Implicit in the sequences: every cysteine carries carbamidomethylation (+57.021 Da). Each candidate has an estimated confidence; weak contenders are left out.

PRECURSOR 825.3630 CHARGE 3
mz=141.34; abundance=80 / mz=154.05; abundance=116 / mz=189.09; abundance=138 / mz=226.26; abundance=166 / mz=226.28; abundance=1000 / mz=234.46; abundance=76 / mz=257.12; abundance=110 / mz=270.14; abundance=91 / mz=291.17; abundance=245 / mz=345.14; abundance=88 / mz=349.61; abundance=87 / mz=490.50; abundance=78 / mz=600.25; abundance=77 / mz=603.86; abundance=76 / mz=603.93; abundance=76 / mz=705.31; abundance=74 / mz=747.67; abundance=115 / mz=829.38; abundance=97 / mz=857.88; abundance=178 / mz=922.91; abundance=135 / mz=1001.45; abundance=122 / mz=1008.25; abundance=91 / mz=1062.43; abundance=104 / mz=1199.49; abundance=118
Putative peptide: SEQQSAEGPFTIHYNSYEDGSK
Reliability: 90%
Alternatives: -
Chemical formula: C106H152N28O41
Theoretical neutral mass: 2473.0670 Da
Mass error: +0.1 ppm
Matched intensity: 33%
Backbone bonds with an ion: 7 of 21
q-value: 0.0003
Protein: Geranylgeranyl diphosphate reductase, chloroplastic (CHLRE_01g050950v5, A8HNE8)
Location: 197-218
Species: Chlamydomonas reinhardtii
Measured neutral mass: 2473.067 Da
Order not fixed by the main ion series: S1-Q3, S5-E7, P9-I12, Y14-D19, G20-K22
Ion assignments: a2 (189.09) | y3 (291.17) | b3 (345.14) | y10++ (600.25) | y14++ (829.38) | y15++ (857.88) | y18++ (1001.45) | y9 (1062.43) | y10 (1199.49)

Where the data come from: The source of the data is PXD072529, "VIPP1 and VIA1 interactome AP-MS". Organisms in this study: Synechocystis sp. PCC 6803 and Chlamydomonas reinhardtii. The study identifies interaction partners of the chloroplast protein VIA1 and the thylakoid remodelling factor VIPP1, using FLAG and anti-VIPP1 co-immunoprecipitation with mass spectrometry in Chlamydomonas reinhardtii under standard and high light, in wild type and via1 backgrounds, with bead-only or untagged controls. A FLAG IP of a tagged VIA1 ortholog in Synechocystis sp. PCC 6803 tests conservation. Digitonin lysis, anti-VIPP1 (Protein A Dynabeads) or anti-FLAG M2 immunoprecipitation, SDS-PAGE, in-gel reduction, alkylation and trypsin digestion; nano-LC C18 with Orbitrap Exploris 480 FAIMS DDA or Orbitrap Astral DIA. The peptides come from proteins digested with trypsin. MS/MS fragmentation: HCD.